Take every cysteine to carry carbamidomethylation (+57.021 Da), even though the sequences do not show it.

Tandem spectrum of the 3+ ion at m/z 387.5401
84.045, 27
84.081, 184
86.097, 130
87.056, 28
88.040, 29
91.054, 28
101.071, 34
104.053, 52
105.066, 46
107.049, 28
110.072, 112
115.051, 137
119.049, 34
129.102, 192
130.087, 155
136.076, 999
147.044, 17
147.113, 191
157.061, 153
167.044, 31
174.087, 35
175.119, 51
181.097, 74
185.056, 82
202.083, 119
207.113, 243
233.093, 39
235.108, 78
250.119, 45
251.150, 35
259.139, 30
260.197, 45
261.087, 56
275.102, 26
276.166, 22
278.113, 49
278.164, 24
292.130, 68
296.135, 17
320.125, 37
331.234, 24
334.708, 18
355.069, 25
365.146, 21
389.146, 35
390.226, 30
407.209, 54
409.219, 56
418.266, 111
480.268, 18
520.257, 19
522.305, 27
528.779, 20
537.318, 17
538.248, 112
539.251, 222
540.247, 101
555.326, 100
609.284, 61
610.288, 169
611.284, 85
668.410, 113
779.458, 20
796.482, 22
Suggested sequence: SNYQLHSALK
Match probability: 99%
Calculated mass: 1159.5986 Da
Bond coverage: 8 of 9
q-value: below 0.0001
Protein match: Phosphatidylethanolamine-binding protein (LtaPh_3218800, A0A640KQW7)
What each peak is: 136.076 -> imm(Y), 129.102 -> y1-H2O, 147.113 -> y1, 84.081 -> imm(K-NH3), 130.087 -> y1-NH3, 86.097 -> imm(L/I), 202.083 -> b2, 668.410 -> y6, 110.072 -> imm(H), 418.266 -> y4, 555.326 -> y5, 185.056 -> b2-NH3, 292.130 -> int YQ, 409.219 -> int LHSA, 278.113 -> int NY, 250.119 -> int NY-CO, 260.197 -> y2, 174.087 -> a2, 251.150 -> int LH, 101.071 -> imm(Q), 390.226 -> y7-NH3++, 87.056 -> imm(N), 84.045 -> imm(Q-NH3), 331.234 -> y3, 278.164 -> y5++, 365.146 -> b3, 528.779 -> y9-NH3++, 480.268 -> y8++, 334.708 -> y6++, 537.318 -> y5-H2O, 296.135 -> int HSA

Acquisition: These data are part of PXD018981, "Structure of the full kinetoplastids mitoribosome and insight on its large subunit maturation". Species in the dataset: Leishmania tarentolae and Trypanosoma cruzi cruzi. Enzyme used for proteolysis: trypsin. Instrument = Q Exactive.